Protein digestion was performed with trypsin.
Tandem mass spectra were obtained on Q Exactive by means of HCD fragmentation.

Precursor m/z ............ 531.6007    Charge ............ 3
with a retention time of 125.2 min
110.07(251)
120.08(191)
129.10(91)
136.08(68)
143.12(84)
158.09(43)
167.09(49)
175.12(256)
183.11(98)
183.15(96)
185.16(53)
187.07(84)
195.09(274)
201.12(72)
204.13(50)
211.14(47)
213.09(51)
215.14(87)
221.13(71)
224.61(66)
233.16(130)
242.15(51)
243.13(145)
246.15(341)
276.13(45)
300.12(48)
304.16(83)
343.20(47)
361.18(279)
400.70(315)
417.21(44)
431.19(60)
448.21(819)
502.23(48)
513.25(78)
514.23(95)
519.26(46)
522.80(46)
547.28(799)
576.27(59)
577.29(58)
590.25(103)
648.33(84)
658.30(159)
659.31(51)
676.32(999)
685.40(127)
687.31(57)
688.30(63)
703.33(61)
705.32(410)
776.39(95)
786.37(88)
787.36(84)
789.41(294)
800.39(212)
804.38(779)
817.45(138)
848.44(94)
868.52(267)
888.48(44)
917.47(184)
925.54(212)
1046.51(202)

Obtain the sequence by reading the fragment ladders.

Precursor neutral mass is 1591.780 Da (m/z 531.6007, charge state 3+).

y fragments, read from the C-terminus, starting with one water and one proton (19.018):
y1 175.12: +156.10 = R
y2 304.16: +129.04 = E
y3 361.18: +57.02 = G
y4 448.21: +87.03 = S
y5 547.28: +99.07 = V
y6 676.32: +129.04 = E
y7 789.41: +113.09 = L/I
y8 888.48: +99.07 = V
From: last y ion; to: whole peptide (MH+); difference: 704.31 = a gap (residues unknown)

b ions: N-terminus first, starting mass one proton (1.007):
b? 519.26: +518.25 = a gap (residues unknown)
b? 576.27: +57.01 = G
b? 705.32: +129.05 = E
b? 804.38: +99.06 = V
b? 917.47: +113.09 = L/I
b? 1046.51: +129.04 = E

Combined: [gap 518.25]GEVLEVSGER. These steps give only the mass of each gap. L stands for leucine or isoleucine, which have the same mass.

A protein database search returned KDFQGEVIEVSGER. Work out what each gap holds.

518.25: KDFQ, 518.249 by calculation
Peptide mass: 1591.784 Da (calculated).

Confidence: high
Fragment matches: [(120.08, "Imm-F"), (158.09, "y1-NH3"), (175.12, "y1"), (187.07, "GE internal"), (215.14, "IE-CO internal"), (224.61, "y4++"), (243.13, "IE internal"), (276.13, "FQ internal"), (304.16, "y2"), (361.18, "y3"), (431.19, "y4-NH3"), (448.21, "y4"), (502.23, "b4-NH3"), (519.26, "b4"), (547.28, "y5"), (576.27, "b5"), (676.32, "y6"), (687.31, "b6-H2O"), (688.30, "b6-NH3"), (705.32, "b6"), (776.39, "a7"), (786.37, "b7-H2O"), (787.36, "b7-NH3"), (789.41, "y7"), (804.38, "b7"), (888.48, "y8"), (917.47, "b8"), (1046.51, "b9")]